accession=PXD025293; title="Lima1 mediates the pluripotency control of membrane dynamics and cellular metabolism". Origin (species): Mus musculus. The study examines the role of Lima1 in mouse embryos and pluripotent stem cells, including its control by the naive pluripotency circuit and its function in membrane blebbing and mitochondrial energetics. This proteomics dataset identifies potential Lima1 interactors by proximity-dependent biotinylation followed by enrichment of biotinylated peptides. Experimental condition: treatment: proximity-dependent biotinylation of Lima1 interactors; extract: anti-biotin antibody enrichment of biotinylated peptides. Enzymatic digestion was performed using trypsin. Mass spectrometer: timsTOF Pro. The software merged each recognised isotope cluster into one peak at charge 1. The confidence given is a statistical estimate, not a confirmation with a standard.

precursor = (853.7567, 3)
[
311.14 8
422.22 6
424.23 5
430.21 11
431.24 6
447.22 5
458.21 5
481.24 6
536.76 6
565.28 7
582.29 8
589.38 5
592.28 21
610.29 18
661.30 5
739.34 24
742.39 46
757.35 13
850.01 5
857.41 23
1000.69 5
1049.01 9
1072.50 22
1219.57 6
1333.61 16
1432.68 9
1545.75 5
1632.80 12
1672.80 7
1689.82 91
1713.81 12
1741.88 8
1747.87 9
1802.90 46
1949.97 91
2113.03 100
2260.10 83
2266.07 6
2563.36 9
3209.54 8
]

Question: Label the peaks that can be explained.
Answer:
| m/z | ion |
|---|---|
| 431.24 | y3 +HFK |
| 742.39 | y6 +PDV |
| 857.41 | y7 +D |
| 1072.50 | y9 +SQ |
| 536.76 | y9++ |
| 1219.57 | y10 +F |
| 1333.61 | y11 +N |
| 1432.68 | y12 +V |
| 1545.75 | y13 +I |
| 1632.80 | y14 +S |
| 1689.82 | y15 +G |
| 1802.90 | y16 +L |
| 1949.97 | y17 +F |
| 2113.03 | y18 +Y |
| 2260.10 | y19 +F |
| 447.22 | b4 |
| 610.29 | b5 +Y |
| 757.35 | b6 +F |
| 2266.07 | b20 |
| 1672.80 | y15-NH3 |
| 592.28 | b5-H2O |
| 739.34 | b6-H2O |
| 582.29 | a5 |
| 311.14 | FY internal |
| 458.21 | FYF internal |
| 481.24 | GLFY internal |

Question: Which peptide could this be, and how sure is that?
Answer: EGLFYFLGSIVNFSQDPDVHFK
Probability: 99%
Other candidates: nothing close

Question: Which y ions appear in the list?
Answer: y3, y6, y7, y9, y10, y11, y12, y13, y14, y15, y16, y17, y18 and y19.

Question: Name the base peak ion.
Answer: Assignment for m/z 2113.03: y18, i.e. the last 18 residues (YFLGSIVNFSQDPDVHFK), charge 1+.

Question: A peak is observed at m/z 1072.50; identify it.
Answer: That peak, m/z 1072.50, is y9: the last 9 residues (SQDPDVHFK), charge 1+.